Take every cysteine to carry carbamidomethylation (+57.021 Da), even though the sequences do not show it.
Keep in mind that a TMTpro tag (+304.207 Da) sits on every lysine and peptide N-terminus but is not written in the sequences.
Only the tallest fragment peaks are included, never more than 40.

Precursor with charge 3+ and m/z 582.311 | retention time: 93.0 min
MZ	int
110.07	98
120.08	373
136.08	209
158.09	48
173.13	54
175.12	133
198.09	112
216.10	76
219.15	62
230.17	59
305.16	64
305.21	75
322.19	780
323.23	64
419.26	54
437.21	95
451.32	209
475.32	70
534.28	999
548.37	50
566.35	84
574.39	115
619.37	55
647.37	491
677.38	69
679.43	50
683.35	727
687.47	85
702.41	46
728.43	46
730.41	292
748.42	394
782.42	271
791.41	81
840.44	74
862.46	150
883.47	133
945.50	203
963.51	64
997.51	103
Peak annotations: y1 +R (175.12) | y2 +F (322.19) | y3 +D (437.21) | y5 +FV (683.35) | y6 +V (782.42) | y7 +T (883.47) | y8 +N (997.51) | b2 +GG (419.26) | b3 +D (534.28) | b4 +L (647.37) | b5 +T (748.42) | b6 +N (862.46) | b7 +T (963.51) | y1-NH3 (158.09) | y2-NH3 (305.16) | b5-H2O (730.41) | b7-H2O (945.50) | a4 (619.37) | internal TN-H2O (198.09) | internal TN (216.10) | imm F (120.08) | intact tag (305.21)
First choice: GGDLTNTVFVDFR, probability 99%
Mods: only the fixed ones | Backbone bonds with an ion: 10 of 12 | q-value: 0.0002 | Source protein: Sodium/calcium exchanger 1 (Slc8a1, Q01728) | Position in protein: 430-442

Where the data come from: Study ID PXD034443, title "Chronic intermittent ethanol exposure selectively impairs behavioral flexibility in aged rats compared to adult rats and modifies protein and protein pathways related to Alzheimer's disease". Material from Rattus norvegicus was analysed. Recorded for this sample: material: hippocampus; time: young adult (8 weeks old at start); tmt mix: ethanol gavage and water gavage rats; fraction: 3. Digested with trypsin. The spectra were recorded on Q Exactive HF.